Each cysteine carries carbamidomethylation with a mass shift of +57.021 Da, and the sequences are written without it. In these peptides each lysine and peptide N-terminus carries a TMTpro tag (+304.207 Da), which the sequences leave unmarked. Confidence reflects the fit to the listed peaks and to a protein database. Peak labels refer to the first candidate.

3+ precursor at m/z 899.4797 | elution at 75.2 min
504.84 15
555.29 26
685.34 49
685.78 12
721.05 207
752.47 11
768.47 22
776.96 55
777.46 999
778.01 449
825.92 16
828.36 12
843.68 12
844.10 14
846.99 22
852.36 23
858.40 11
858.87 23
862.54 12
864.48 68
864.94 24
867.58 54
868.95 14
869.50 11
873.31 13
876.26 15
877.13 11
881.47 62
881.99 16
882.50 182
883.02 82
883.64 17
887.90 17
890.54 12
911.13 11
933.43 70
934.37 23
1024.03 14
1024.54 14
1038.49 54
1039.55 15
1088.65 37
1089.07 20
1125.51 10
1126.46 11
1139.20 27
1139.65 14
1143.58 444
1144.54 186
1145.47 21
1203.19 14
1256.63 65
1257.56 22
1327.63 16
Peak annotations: y9+ 933.43 | y11+ +PL 1143.58 | y12+ +L 1256.63 | b5++ 555.29 | b8++ +PYA 721.05 | b9++ +L 777.46 | b11++ +PL 882.50 | b15++ 1088.65 | b16++ +T 1139.20 | y9+ isotope 934.37 | y11+ isotope 1144.54 | y12+ isotope 1257.56
Hits:
1. KAAETPYALPLGPEETQGES (almost certain, 99%)
Explained intensity: 62%
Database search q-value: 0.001
Protein's organism: Streptomyces formicae
Termini: one end was not made by the enzyme
Residues the ladder does not order: K1-T5, P6-A8, P10-L11, G12-E15, Q17-S20

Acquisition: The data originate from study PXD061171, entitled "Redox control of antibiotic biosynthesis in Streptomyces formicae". Organism: Streptomyces formicae. Experimental condition: material: whole-cell biomass; medium: SFM agar; time: 5 days growth. Digestion was done with trypsin. Data were collected with CID fragmentation on Orbitrap Eclipse. Low-resolution MS/MS; allow 0.5 m/z on fragment masses.